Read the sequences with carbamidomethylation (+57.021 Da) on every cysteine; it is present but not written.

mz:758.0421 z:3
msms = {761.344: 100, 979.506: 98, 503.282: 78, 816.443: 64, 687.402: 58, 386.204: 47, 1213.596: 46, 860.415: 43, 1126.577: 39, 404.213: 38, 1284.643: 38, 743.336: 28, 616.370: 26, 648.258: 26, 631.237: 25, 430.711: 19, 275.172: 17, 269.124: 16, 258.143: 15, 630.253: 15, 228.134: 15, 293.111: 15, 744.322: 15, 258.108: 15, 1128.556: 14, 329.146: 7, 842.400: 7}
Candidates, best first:
1) QEAFGDLVQASFYEAIVEQK (very strong, 99%)
Calculated mass: 2271.1059 Da
Precursor error: -0.6 ppm
Intensity explained: 95%
Bonds covered: 15 of 19
Protein's organism: Pseudomonas putida
Residues the ladder does not order: Q1-E2, F4-D6, Q19-K20
Peak annotations: 761.344 (b7) | 979.506 (y8) | 503.282 (y4) | 816.443 (y7) | 687.402 (y6) | 386.204 (y3-H2O) | 1213.596 (y10) | 860.415 (b8) | 1126.577 (y9) | 404.213 (y3) | 1284.643 (y11) | 743.336 (b7-H2O) | 616.370 (y5) | 648.258 (b6) | 631.237 (b6-NH3) | 275.172 (y2) | 258.143 (y2-NH3) | 630.253 (b6-H2O) | 228.134 (internal-VQ) | 293.111 (internal-YE) | 744.322 (b7-NH3) | 258.108 (b2) | 329.146 (b3) | 842.400 (b8-H2O)

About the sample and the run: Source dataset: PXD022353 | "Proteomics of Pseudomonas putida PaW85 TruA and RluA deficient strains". Sample: Pseudomonas putida KT2440. Digest: trypsin. Acquisition was done on LTQ Orbitrap XL.